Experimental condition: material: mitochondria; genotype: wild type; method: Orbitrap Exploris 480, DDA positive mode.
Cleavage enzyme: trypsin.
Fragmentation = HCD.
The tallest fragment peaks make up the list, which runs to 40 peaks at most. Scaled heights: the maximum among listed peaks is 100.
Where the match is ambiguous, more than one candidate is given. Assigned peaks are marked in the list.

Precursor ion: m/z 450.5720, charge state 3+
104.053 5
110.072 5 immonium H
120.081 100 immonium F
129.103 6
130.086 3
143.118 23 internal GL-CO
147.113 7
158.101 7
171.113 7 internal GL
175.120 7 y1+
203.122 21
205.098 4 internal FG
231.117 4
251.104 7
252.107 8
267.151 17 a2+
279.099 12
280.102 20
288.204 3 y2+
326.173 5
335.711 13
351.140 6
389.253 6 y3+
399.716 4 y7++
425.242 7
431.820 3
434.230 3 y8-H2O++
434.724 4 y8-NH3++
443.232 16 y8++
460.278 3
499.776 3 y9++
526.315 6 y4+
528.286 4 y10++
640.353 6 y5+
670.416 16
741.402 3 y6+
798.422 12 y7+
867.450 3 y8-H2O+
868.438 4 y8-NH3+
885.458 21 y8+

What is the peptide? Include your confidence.
FFGLSGTNHTIR
Estimated probability: 99%

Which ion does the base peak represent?
The peak at m/z 120.081 is immonium F: the immonium ion of phenylalanine.

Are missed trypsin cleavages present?
No missed cleavages.

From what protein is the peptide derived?
Coenzyme Q-binding protein COQ10, mitochondrial (COQ10, Q08058), residues 31 to 42.

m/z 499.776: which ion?
m/z 499.776 is assigned as y9++, that is, the last 9 residues (LSGTNHTIR), charge 2+.